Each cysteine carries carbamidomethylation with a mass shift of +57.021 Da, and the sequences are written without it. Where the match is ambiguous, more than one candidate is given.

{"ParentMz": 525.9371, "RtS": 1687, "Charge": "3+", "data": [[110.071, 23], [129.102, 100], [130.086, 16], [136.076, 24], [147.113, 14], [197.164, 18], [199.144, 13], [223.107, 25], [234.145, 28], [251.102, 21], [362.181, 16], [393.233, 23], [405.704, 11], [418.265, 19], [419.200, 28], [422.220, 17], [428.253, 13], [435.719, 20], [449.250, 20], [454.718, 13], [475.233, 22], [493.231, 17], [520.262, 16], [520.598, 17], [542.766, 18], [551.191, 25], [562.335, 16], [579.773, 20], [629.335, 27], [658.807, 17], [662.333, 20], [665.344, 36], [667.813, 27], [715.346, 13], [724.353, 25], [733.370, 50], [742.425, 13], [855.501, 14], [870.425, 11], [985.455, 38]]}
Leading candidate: KLSYVN(+0.98)HAEDLASK
Conf.: 99%
Mods: deamidation on N6
Molecular formula: C69H110N18O24
Theoretical neutral mass: 1574.7940 Da
Matched intensity: 66%
Backbone bonds with an ion: 10 of 13
Protein match: Cyclin-dependent kinase 14 (CDK14, O94921)
Position in protein: 385-398
Protein's organism: Homo sapiens
Observed mass: 1574.789 Da
Residues the ladder does not order: S3-Y4, E9-D10, L11-A12
Interpreted peaks: 110.071 (immonium H); 129.102 (y1-H2O); 130.086 (y1-NH3); 136.076 (immonium Y); 147.113 (y1); 223.107 (internal-SY-CO); 234.145 (y2); 251.102 (internal-SY); 418.265 (y4); 422.220 (b7^2); 435.719 (y8^2); 493.231 (y9^2); 520.262 (p-NH3^3); 520.598 (p-NH3^3 iso1); 542.766 (y10^2); 579.773 (b10^2); 658.807 (y12-H2O^2); 662.333 (y6); 667.813 (y12^2); 715.346 (b13^2); 724.353 (y13^2); 733.370 (y7); 870.425 (y8); 985.455 (y9)

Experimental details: The sample comes from Homo sapiens. For these spectra the fragmentation method was HCD.